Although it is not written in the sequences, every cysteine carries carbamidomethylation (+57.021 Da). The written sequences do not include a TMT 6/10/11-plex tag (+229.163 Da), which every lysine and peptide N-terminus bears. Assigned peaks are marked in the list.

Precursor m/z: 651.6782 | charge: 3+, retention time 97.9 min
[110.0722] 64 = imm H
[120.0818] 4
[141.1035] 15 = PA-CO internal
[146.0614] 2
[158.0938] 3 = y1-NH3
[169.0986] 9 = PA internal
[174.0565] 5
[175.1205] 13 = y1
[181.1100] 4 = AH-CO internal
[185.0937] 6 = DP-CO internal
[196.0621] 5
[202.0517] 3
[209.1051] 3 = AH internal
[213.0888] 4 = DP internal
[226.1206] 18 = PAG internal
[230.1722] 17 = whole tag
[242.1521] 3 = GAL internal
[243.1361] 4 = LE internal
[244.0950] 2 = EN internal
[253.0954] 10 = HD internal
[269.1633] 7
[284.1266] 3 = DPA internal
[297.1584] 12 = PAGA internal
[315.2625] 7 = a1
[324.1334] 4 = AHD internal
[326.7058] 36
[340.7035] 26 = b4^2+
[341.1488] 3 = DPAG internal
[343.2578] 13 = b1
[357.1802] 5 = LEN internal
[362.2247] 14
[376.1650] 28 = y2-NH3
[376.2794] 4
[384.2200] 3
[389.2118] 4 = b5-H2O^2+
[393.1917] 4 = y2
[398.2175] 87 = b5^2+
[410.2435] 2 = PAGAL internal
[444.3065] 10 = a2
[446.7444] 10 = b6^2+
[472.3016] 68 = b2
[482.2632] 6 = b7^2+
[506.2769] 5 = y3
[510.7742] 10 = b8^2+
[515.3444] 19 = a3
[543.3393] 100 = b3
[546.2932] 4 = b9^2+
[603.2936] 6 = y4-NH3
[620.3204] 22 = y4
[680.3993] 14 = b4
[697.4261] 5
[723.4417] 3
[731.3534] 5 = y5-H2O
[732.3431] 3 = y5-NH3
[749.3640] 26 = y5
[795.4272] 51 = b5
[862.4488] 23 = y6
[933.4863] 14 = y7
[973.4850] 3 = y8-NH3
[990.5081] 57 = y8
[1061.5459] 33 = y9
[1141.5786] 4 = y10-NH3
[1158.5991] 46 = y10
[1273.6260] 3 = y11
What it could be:
  LEAHDPAGALENLW(diox)R: 0.90
Calculated mass: 1951.9955 Da
Matched intensity: 91%
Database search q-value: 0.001
Taxon: Desulfitobacterium hafniense
Precursor neutral mass: 1952.013 Da
Residues the ladder does not order: none

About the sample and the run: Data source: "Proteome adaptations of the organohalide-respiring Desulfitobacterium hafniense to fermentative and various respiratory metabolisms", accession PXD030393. The sample was obtained from Desulfitobacterium hafniense DCB-2. Sample details: strain: DCB-2; material: cells; extract: OFF-Gel peptide fraction; fraction: 02. Proteolytic enzyme: trypsin. Instrument and fragmentation method: Orbitrap Fusion Lumos, HCD.